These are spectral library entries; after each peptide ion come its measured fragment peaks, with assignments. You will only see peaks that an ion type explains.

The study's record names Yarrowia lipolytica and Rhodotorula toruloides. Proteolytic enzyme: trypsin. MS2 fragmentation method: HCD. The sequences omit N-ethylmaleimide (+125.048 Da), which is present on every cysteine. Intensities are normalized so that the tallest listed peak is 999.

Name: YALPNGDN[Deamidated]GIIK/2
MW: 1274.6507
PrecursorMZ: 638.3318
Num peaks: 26
129.101 11 y1-H2O
136.075 76 immonium Y
147.112 31 y1
207.112 171 a2
212.102 26 internal-PN
235.106 535 b2
260.196 19 y2
348.190 85 b3
384.150 23 internal-PNGD
430.301 75 y4
455.734 21 y9-H2O^2+
456.226 53 y9-NH3^2+
464.739 685 y9^2+
499.177 18 internal-PNGDN[Deamidated]
512.769 11 y10-NH3^2+
521.281 294 y10^2+
545.328 66 y5
660.354 14 y6
717.376 80 y7
814.391 11 y8-NH3
831.419 112 y8
910.459 58 y9-H2O
911.448 27 y9-NH3
928.470 999 y9
1041.553 76 y10
1112.592 24 y11
Posterior probability: 99%

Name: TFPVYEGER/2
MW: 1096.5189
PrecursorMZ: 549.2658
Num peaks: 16
120.081 35 immonium F
136.076 14 immonium Y
169.133 179 internal-PV-CO
175.119 35 y1
197.128 124 internal-PV
221.128 563 a2
249.123 111 b2
361.184 48 y3
425.209 999 y7^2+
489.237 16 internal-PVYE
490.228 54 y4
498.743 19 y8^2+
653.289 441 y5
752.357 121 y6
832.384 11 y7-NH3
849.409 850 y7
Posterior probability: 99%

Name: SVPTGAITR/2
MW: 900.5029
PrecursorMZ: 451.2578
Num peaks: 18
157.132 19 internal-AI-CO
159.112 335 a2
171.112 90 internal-PT-CO
175.118 24 y1
185.127 10 internal-AI
187.106 70 b2
199.107 85 internal-PT
327.166 14 internal-PTGA
349.202 32 y7-H2O^2+
358.207 999 y7^2+
389.250 22 y3
460.287 20 y4
517.308 285 y5
600.344 16 y6-H2O
618.356 323 y6
697.399 18 y7-H2O
698.380 11 y7-NH3
715.408 501 y7
Posterior probability: 99%